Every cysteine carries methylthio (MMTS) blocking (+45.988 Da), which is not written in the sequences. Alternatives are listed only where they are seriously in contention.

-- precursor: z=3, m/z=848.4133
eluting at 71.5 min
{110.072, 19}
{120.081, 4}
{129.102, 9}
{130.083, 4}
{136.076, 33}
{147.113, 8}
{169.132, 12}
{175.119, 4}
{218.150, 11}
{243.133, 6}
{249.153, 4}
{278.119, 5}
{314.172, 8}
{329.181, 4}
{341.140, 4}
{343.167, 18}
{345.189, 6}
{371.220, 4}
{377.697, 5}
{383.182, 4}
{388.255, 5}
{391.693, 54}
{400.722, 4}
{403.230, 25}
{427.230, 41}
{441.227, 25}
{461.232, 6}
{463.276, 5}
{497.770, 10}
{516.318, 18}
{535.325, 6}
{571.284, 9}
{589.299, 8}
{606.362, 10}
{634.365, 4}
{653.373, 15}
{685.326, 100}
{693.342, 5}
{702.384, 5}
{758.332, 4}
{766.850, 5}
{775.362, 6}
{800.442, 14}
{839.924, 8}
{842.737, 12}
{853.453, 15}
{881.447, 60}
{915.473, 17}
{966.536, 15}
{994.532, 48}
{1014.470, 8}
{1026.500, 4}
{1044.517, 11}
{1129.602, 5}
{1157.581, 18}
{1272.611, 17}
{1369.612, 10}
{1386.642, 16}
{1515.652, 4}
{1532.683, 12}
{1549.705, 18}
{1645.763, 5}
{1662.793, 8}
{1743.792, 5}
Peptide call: TSRPENPVIYNNNEDFHIGQAK (prob. 99%)
Calculated monoisotopic mass: 2542.2201 Da
Precursor error: -0.8 ppm
Cleavages seen: 16 of 21
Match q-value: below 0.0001
Protein: Transketolase (TKT, F1P1A5)
Organism: Gallus gallus
Order not fixed by the main ion series: T1-R3, P4-E5, G19-Q20
Fragment annotation: 147.113 (y1 +K) | 218.150 (y2 +A) | 403.230 (y4 +GQ) | 516.318 (y5 +I) | 653.373 (y6 +H) | 800.442 (y7 +F) | 400.722 (y7++) | 915.473 (y8 +D) | 1044.517 (y9 +E) | 1386.642 (y12 +NNN) | 1549.705 (y13 +Y) | 775.362 (y13++) | 1662.793 (y14 +I) | 345.189 (b3 +TSR) | 571.284 (b5 +PE) | 685.326 (b6 +N) | 343.167 (b6++) | 391.693 (b7++ +P) | 881.447 (b8 +V) | 441.227 (b8++) | 994.532 (b9 +I) | 497.770 (b9++) | 693.342 (b12++ +YNN) | 1743.792 (b15 +NED) | 1014.470 (b17++ +FH) | 129.102 (y1-H2O) | 329.181 (y3-NH3) | 1026.500 (y9-H2O) | 1369.612 (y12-NH3) | 1532.683 (y13-NH3) | 766.850 (y13-NH3++) | 1645.763 (y14-NH3) | 383.182 (b7-NH3++) | 853.453 (a8) | 966.536 (a9) | 842.737 (precursor-NH3+++) | 110.072 (Imm-H) | 120.081 (Imm-F) | 136.076 (Imm-Y)

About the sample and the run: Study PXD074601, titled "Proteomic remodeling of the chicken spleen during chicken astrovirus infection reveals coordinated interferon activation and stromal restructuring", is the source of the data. Species sampled: Gallus gallus. Sample details: strain: specific-pathogen-free White Leghorn; material: spleen; time: 4 days post-infection. Digestion: trypsin. The mass spectrometer was Q Exactive.